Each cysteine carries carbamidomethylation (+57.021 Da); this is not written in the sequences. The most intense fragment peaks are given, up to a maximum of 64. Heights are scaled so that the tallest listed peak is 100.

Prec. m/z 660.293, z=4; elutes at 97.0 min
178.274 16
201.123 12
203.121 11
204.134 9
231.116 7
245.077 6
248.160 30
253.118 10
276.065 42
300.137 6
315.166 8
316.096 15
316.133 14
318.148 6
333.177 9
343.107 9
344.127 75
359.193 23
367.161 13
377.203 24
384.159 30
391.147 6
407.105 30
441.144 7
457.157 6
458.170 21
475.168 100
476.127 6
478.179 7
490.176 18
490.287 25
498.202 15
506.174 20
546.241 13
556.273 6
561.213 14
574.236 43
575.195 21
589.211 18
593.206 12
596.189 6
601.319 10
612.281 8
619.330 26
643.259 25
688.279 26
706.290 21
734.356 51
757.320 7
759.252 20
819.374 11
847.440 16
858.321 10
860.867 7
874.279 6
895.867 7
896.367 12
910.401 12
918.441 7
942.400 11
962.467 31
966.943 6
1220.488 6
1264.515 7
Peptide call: DCMVSLIVDNNLDYDLDEIETK plus an aluminium ion in place of three protons (+23.958 Da), site not determined [probable, 90%]
Protein: DNA replication licensing factor MCM4 (MCM4, P30665)
Location: 278-299
Protein's organism: Saccharomyces cerevisiae
Matched peaks:
178.274 16 unassigned
201.123 12 internal SL
203.121 11 internal MV-CO
204.134 9 unassigned
231.116 7 internal MV
245.077 6 internal DE
248.160 30 y(2)
253.118 10 unassigned
276.065 42 b(2)
300.137 6 internal MVS-H2O
315.166 8 unassigned
316.096 15 unassigned
316.133 14 unassigned
318.148 6 internal MVS
333.177 9 unassigned
343.107 9 unassigned
344.127 75 unassigned
359.193 23 y(3)-H2O
367.161 13 unassigned
377.203 24 y(3)
384.159 30 unassigned
391.147 6 internal CMV
407.105 30 b(3)
441.144 7 unassigned
457.157 6 unassigned
458.170 21 unassigned
475.168 100 unassigned
476.127 6 unassigned
478.179 7 a(4)
490.176 18 unassigned
490.287 25 y(4)
498.202 15 unassigned
506.174 20 b(4)
546.241 13 unassigned
556.273 6 unassigned
561.213 14 unassigned
574.236 43 unassigned
575.195 21 b(5)-H2O
589.211 18 unassigned
593.206 12 b(5)
596.189 6 unassigned
601.319 10 y(5)-H2O
612.281 8 unassigned
619.330 26 y(5)
643.259 25 unassigned
688.279 26 b(6)-H2O
706.290 21 b(6)
734.356 51 y(6)
757.320 7 unassigned
759.252 20 unassigned
819.374 11 b(7)
847.440 16 y(7)
858.321 10 unassigned
860.867 7 y(14)++
874.279 6 unassigned
895.867 7 unassigned
896.367 12 unassigned
910.401 12 y(15)++
918.441 7 b(8)
942.400 11 unassigned
962.467 31 y(8)
966.943 6 y(16)++
1220.488 6 unassigned
1264.515 7 unassigned

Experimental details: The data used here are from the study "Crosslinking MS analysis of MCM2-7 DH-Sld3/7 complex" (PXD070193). The sample is from Saccharomyces cerevisiae. Crosslinking mass spectrometry was used to check the 3D organisation of the phosphorylated MCM2-7 double hexamer bound to Sld3-Sld7, especially the flexible Sld3/7 regions, in support of cryo-EM models. A single BS3-crosslinked preparation was digested and fractionated by size exclusion chromatography, and each fraction was analysed by LC-MS/MS, with some fractions injected twice. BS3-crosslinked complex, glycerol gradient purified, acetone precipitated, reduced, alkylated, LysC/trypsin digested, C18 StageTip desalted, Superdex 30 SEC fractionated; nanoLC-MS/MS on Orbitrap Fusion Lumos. Recorded for this sample: run type: fraction series; material: purified MCM2-7 double hexamer-Sld3/Sld7 protein complex; treatment: BS3 crosslinking; dose: 5 mM BS3; extract: tryptic peptides, size exclusion enriched crosslinked peptides; fraction: SEC fraction 8. Proteolysis was carried out with trypsin. The mass spectrometer was Orbitrap Fusion Lumos.